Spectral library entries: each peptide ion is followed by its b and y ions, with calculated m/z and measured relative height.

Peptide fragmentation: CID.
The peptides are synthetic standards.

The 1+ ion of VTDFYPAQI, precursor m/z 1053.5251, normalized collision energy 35
316.150 : 1 b3
331.198 : 1 y3
428.250 : 100 y4
463.219 : 1 b4
591.314 : 19 y5
626.282 : 14 b5
723.335 : 2 b6
738.382 : 5 y6
794.372 : 12 b7
853.409 : 3 y7
922.430 : 61 b8
954.457 : 1 y8

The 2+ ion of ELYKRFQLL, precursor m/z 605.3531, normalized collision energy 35
243.134 : 10 b2
245.186 : 12 y2
373.245 : 1 y3
402.758 : 7 y6 2+
406.197 : 3 b3
419.235 : 19 b6 2+
483.264 : 24 b7 2+
484.290 : 56 y7 2+
520.313 : 6 y4
534.292 : 3 b4
539.806 : 100 b8 2+
540.832 : 66 y8 2+
676.414 : 29 y5
690.393 : 9 b5
804.509 : 30 y6
837.462 : 12 b6
965.520 : 10 b7
967.572 : 28 y7
1078.604 : 4 b8
1080.656 : 1 y8

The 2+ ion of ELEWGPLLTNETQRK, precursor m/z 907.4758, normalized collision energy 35
303.214 : 3 y2
372.177 : 5 b3
431.272 : 3 y3
495.272 : 2 y8 2+
532.320 : 14 y4
558.256 : 3 b4
600.341 : 15 y10 2+
615.277 : 8 b5
628.852 : 18 y11 2+
661.363 : 8 y5
721.891 : 100 y12 2+
775.406 : 22 y6
786.412 : 32 y13 2+
825.414 : 8 b7
834.423 : 5 b14 2+
842.954 : 27 y14 2+
876.453 : 73 y7
938.498 : 7 b8
989.537 : 33 y8
1039.546 : 2 b9
1102.621 : 4 y9
1153.589 : 1 b10
1199.674 : 57 y10
1256.696 : 64 y11
1282.631 : 2 b11
1383.679 : 1 b12
1442.775 : 8 y12
1511.738 : 1 b13
1571.818 : 2 y13
1667.839 : 2 b14
1684.902 : 1 y14

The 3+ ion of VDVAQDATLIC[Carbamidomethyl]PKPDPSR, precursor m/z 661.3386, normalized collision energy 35
215.103 : 5 b2
262.151 : 1 y2
286.145 : 6 y5 2+
314.171 : 11 b3
350.193 : 1 y6 2+
359.204 : 21 y3
385.208 : 7 b4
398.719 : 3 y7 2+
474.231 : 1 y4
478.735 : 32 y8 2+
513.267 : 9 b5
535.277 : 16 y9 2+
571.283 : 3 y5
591.819 : 8 y10 2+
628.294 : 10 b6
642.342 : 30 y11 2+
677.861 : 31 y12 2+
699.331 : 4 b7
699.378 : 4 y6
706.366 : 1 b13 2+
735.375 : 81 y13 2+
796.431 : 2 y7
799.404 : 100 y14 2+
800.378 : 12 b8
834.922 : 74 y15 2+
860.932 : 1 b16 2+
904.448 : 1 b17 2+
913.463 : 3 b9
941.970 : 18 y17 2+
956.462 : 1 y8
1026.547 : 7 b10
1069.546 : 1 y9
1182.630 : 1 y10
1186.577 : 1 b11
1283.630 : 1 b12
1283.678 : 1 y11

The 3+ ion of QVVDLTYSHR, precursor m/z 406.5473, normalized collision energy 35
156.593 : 1 y2 2+
175.119 : 6 y1
200.109 : 8 y3 2+
228.134 : 3 b2
281.640 : 30 y4 2+
312.178 : 7 y2
327.203 : 2 b3
332.164 : 46 y5 2+
388.706 : 80 y6 2+
399.210 : 15 y3
442.230 : 3 b4
446.220 : 100 y7 2+
495.754 : 54 y8 2+
522.261 : 2 b9 2+
545.288 : 6 y9 2+
555.314 : 2 b5
562.273 : 18 y4
656.361 : 8 b6
663.321 : 2 y5
776.405 : 1 y6
891.432 : 1 y7

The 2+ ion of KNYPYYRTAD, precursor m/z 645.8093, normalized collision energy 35
205.082 : 1 y2
243.145 : 4 b2
306.130 : 1 y3
313.151 : 1 y5 2+
394.682 : 1 y6 2+
406.208 : 11 b3
415.198 : 1 b6 2+
443.209 : 5 y7 2+
462.231 : 6 y4
493.248 : 2 b7 2+
503.261 : 1 b4
524.740 : 3 y8 2+
543.772 : 2 b8 2+
579.291 : 14 b9 2+
581.762 : 1 y9 2+
625.294 : 6 y5
666.325 : 1 b5
788.357 : 6 y6
829.388 : 3 b6
885.410 : 100 y7
985.489 : 1 b7
1048.473 : 33 y8
1086.537 : 1 b8
1157.574 : 1 b9
1162.516 : 48 y9

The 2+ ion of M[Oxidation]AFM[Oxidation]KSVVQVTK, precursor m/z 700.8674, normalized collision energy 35
219.080 : 8 b2
248.160 : 34 y2
337.216 : 3 y6 2+
347.229 : 27 y3
364.659 : 2 b6 2+
366.148 : 30 b3
414.193 : 3 b7 2+
444.779 : 7 y8 2+
475.287 : 40 y4
513.184 : 35 b4
518.297 : 13 y9 2+
527.757 : 21 b9 2+
574.356 : 40 y5
577.291 : 36 b10 2+
591.831 : 71 y10 2+
627.350 : 45 y11 2+
627.815 : 45 b11 2+
641.279 : 24 b5
673.424 : 78 y6
728.311 : 9 b6
760.456 : 100 y7
827.379 : 18 b7
888.551 : 45 y8
926.447 : 41 b8
1035.587 : 32 y9
1054.506 : 21 b9
1153.574 : 35 b10
1182.655 : 15 y10
1253.692 : 7 y11
1254.622 : 21 b11

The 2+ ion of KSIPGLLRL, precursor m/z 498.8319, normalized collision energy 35
216.134 : 2 b2
242.150 : 1 b5 2+
286.200 : 1 y5 2+
288.203 : 1 y2
329.218 : 11 b3
334.726 : 7 y6 2+
355.234 : 1 b7 2+
391.268 : 5 y7 2+
401.287 : 2 y3
426.271 : 1 b4
433.285 : 6 b8 2+
434.784 : 1 y8 2+
483.293 : 1 b5
514.371 : 1 y4
571.393 : 5 y5
596.377 : 1 b6
668.445 : 100 y6
709.461 : 1 b7
781.529 : 11 y7
865.562 : 1 b8
868.561 : 32 y8